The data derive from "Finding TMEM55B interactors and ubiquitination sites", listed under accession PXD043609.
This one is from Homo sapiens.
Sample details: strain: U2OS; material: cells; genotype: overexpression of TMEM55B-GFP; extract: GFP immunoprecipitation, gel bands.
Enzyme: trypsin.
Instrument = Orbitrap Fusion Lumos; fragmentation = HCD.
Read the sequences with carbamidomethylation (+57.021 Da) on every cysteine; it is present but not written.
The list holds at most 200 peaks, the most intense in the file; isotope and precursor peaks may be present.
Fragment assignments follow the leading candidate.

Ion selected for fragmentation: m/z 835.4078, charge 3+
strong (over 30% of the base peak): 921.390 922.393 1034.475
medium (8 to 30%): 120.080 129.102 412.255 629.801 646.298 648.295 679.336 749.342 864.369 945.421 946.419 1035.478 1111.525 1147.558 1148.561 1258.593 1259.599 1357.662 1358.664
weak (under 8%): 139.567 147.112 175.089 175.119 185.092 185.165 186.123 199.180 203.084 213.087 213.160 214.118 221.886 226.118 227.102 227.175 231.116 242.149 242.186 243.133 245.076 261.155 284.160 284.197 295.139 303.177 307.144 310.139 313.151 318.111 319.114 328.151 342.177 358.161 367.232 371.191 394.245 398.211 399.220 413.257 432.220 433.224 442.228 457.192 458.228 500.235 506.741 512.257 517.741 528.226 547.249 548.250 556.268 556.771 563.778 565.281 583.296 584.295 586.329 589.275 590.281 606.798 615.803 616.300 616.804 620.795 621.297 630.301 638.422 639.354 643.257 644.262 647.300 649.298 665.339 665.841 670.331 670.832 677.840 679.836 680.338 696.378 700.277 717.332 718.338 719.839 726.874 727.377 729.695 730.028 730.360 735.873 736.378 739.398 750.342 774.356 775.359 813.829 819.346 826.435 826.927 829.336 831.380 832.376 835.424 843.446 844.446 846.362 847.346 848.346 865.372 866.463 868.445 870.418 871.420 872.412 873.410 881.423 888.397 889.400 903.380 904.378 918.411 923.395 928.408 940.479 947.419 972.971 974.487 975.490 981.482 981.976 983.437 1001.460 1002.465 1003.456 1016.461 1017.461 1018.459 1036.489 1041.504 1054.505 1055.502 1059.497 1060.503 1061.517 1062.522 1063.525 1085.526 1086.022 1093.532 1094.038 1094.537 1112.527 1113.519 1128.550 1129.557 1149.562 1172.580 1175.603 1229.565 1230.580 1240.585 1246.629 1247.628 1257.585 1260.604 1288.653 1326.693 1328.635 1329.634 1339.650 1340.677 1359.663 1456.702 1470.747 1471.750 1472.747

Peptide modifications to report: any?
No, nothing to report.

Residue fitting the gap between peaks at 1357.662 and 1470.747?
Peak-to-peak difference 113.085; matches leucine or isoleucine (L/I), residue mass 113.084.

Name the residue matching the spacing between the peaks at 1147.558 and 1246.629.
For a gap of 99.071, the match is valine (V), with residue mass 99.068.

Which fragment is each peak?
175.119 [y1 +R], 303.177 [y2 +Q], 432.220 [y3 +E], 547.249 [y4 +D], 648.295 [y5 +T], 749.342 [y6 +T], 864.369 [y7 +D], 921.390 [y8 +G], 1034.475 [y9 +L], 517.741 [y9(2+)], 1147.558 [y10 +L], 1246.629 [y11 +V], 412.255 [b4], 739.398 [b7 +PET], 868.445 [b8 +E], 1054.505 [b10 +AD], 1111.525 [b11 +G], 556.268 [b11(2+)], 1258.593 [b12 +F], 629.801 [b12(2+)], 1357.662 [b13 +V], 679.336 [b13(2+)], 1470.747 [b14 +L], 735.873 [b14(2+)], 846.362 [y7-H2O], 847.346 [y7-NH3], 903.380 [y8-H2O], 1016.461 [y9-H2O], 1129.557 [y10-H2O], 565.281 [y10-H2O(2+)], 394.245 [b4-H2O], 1240.585 [b12-H2O], 620.795 [b12-H2O(2+)], 1339.650 [b13-H2O], 670.331 [b13-H2O(2+)], 726.874 [b14-H2O(2+)], 185.092 [internal-PS], 185.165 [internal-VL-CO], 199.180 [internal-LL-CO], 213.160 [internal-VL], 227.102 [internal-PE], 227.175 [internal-LL], 245.076 [internal-DE], 284.160 [internal-PSV], 284.197 [internal-LLG], 310.139 [internal-PET-H2O], 328.151 [internal-PET], 457.192 [internal-PETE], 528.226 [internal-PETEA], 643.257 [internal-PETEAD], 120.080 [Imm-F], 413.257 [b4+i], 433.224 [y3+i], 548.250 [y4+i], 556.771 [b11(2+)+i], 621.297 [b12-H2O(2+)+i], 630.301 [b12(2+)+i], 644.262 [internal-PETEAD+i], 649.298 [y5+i], 670.832 [b13-H2O(2+)+i], 679.836 [b13(2+)+i], 680.338 [b13(2+)+2i], 727.377 [b14-H2O(2+)+i], 736.378 [b14(2+)+i], 750.342 [y6+i], 848.346 [y7-NH3+i], 865.372 [y7+i], 904.378 [y8-H2O+i], 922.393 [y8+i], 923.395 [y8+2i], 1017.461 [y9-H2O+i], 1018.459 [y9-H2O+2i], 1035.478 [y9+i], 1036.489 [y9+2i], 1055.502 [b10+i], 1112.527 [b11+i], 1148.561 [y10+i], 1149.562 [y10+2i], 1247.628 [y11+i], 1259.599 [b12+i], 1260.604 [b12+2i], 1358.664 [b13+i], 1359.663 [b13+2i], 1471.750 [b14+i], 1472.747 [b14+2i]

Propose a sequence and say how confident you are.
KPSVPETEADGFVLLGDTTDEQR
Probability correct: 99%

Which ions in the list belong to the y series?
y1, y2, y3, y4, y5, y6, y7, y8, y9, y10 and y11.

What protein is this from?
UBAP1-MVB12-associated (UMA)-domain containing protein 1 (UMAD1, C9J7I0), residues 13 to 35.

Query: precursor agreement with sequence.
Expected m/z 835.4099; deviation -2.5 ppm.